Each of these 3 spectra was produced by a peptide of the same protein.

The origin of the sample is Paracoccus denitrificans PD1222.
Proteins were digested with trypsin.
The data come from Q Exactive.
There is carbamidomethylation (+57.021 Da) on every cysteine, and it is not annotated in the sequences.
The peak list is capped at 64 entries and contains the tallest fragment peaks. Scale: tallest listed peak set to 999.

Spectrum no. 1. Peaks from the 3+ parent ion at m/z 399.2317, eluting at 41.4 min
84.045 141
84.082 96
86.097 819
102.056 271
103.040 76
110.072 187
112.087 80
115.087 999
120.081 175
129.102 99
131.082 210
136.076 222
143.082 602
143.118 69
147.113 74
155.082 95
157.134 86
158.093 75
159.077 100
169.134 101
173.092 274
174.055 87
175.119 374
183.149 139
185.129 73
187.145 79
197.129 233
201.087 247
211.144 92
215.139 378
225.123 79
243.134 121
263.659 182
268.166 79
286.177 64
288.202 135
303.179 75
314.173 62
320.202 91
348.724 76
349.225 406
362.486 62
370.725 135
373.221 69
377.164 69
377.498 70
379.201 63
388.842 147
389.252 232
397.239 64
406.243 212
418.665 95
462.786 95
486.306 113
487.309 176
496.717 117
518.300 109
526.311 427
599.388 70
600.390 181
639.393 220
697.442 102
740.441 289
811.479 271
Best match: AAELATLHTLR
Assignment confidence: confident, 99%
Fragment matches:
175.119	y1
288.202	y2
389.252	y3
526.311	y4
263.659	y4^2+
639.393	y5
320.202	y5^2+
740.441	y6
370.725	y6^2+
811.479	y7
406.243	y7^2+
462.786	y8^2+
143.082	b2
158.093	y1-NH3
397.239	y7-H2O^2+
518.300	y9-H2O^2+
115.087	a2
155.082	internal AT-H2O
157.134	internal LA-CO
173.092	internal AT
185.129	internal LA
187.145	internal TL-CO
197.129	internal TL-H2O
201.087	internal AE
215.139	internal TL
225.123	internal EL-H2O
243.134	internal EL
268.166	internal LAT-H2O
286.177	internal LAT
314.173	internal AEL
84.045	imm. E-H2O
86.097	imm. L/I
102.056	imm. E
110.072	imm. H
112.087	imm. R-NH3

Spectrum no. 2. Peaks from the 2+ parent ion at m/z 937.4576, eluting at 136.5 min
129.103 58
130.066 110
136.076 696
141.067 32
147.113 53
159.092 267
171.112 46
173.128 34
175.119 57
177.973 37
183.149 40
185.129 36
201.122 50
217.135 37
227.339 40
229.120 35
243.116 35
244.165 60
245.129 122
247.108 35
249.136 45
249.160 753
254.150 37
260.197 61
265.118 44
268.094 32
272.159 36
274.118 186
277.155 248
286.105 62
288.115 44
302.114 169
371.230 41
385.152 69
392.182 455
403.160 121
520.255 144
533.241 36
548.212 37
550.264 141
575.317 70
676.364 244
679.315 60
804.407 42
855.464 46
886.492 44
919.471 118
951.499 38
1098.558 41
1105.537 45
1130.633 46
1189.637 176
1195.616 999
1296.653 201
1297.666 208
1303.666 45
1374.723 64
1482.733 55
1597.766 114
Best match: YIDWTPFFQTWELK
Assignment confidence: confident, 99%
Fragment matches:
147.113	y1
260.197	y2
575.317	y4
676.364	y5
951.499	y7
1098.558	y8
1195.616	y9
1296.653	y10
1482.733	y11
1597.766	y12
277.155	b2
392.182	b3
679.315	b5
129.103	y1-H2O
371.230	y3-H2O
249.160	a2
201.122	internal ID-CO
217.135	internal PF-CO
229.120	internal ID
245.129	internal PF
274.118	internal DW-CO
302.114	internal DW
385.152	internal DWT-H2O
403.160	internal DWT
520.255	internal PFFQ
136.076	imm. Y
159.092	imm. W
1297.666	y10 isotope

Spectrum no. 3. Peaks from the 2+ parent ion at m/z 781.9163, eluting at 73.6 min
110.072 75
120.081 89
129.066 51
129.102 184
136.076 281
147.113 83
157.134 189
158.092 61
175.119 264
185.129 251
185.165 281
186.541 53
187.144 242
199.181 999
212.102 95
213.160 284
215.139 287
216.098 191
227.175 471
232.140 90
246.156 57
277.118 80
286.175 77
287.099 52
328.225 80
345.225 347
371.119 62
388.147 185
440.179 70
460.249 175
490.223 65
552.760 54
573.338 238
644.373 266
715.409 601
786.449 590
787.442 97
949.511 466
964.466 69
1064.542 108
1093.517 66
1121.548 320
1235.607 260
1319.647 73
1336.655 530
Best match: LITNGDYAAALDVAR
Assignment confidence: confident, 99%
Fragment matches:
175.119	y1
246.156	y2
345.225	y3
460.249	y4
573.338	y5
644.373	y6
715.409	y7
786.449	y8
949.511	y9
1064.542	y10
1121.548	y11
1235.607	y12
1336.655	y13
227.175	b2
328.225	b3
158.092	y1-NH3
199.181	a2
157.134	internal AL-CO
185.129	internal AL
187.144	internal IT-CO
215.139	internal IT
216.098	internal TN
287.099	internal NGD
388.147	internal TNGD
136.076	imm. Y

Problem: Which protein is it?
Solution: Methionine synthase (Pden_1935, A1B3D4).

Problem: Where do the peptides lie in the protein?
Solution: LITNGDYAAALDVAR (386-400), YIDWTPFFQTWELK (963-976), AAELATLHTLR (1039-1049).

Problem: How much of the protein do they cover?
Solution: Residues covered: 40; residues in the protein: 1250; coverage: 3%.